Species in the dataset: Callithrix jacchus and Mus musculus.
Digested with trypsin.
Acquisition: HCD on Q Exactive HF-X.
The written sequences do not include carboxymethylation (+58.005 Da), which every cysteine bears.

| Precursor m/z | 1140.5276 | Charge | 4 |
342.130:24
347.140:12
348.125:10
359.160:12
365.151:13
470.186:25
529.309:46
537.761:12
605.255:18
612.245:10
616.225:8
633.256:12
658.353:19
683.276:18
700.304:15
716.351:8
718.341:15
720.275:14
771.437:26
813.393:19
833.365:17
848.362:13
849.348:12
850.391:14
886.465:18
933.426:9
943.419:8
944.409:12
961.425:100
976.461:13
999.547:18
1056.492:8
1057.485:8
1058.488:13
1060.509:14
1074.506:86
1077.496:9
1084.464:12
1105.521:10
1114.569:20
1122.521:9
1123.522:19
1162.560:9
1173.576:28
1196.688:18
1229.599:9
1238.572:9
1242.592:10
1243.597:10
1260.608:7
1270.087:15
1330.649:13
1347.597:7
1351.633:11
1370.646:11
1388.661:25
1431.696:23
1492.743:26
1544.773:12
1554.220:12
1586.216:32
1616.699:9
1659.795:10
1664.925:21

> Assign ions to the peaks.
internal PED: 342.130
internal QPED: 470.186
y4: 529.309
internal PQSYE: 605.255
y5: 658.353
y12++: 716.351
b6: 718.341
y6: 771.437
b7: 833.365
y7: 886.465
a8: 933.426
b8-H2O: 943.419
b8-NH3: 944.409
b8: 961.425
y8: 999.547
b9-H2O: 1056.492
b9-NH3: 1057.485
b9: 1074.506
y18++: 1105.521
y9: 1114.569
b10: 1173.576
y10: 1229.599
b11-H2O: 1242.592
b11-NH3: 1243.597
b11: 1260.608
y21++: 1270.087
y11: 1330.649
y22++: 1351.633
b12-H2O: 1370.646
b12: 1388.661
y12: 1431.696
y13: 1544.773
y26-CH4SO++: 1554.220
y26++: 1586.216
y14: 1659.795

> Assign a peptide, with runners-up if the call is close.
IPQSYEDQIVSQPEDQYSELFQM[Oxidation]QDITTDDIDLEPEKR
Estimated probability: 98%

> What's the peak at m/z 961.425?
At m/z 961.425 the ion is b8, which denotes the first 8 residues (IPQSYEDQ), charge 1+.

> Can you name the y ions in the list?
y4, y5, y6, y7, y8, y9, y10, y11, y12, y13, y14, y18, y21, y22 and y26.

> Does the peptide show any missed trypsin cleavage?
The count is 1, after K37.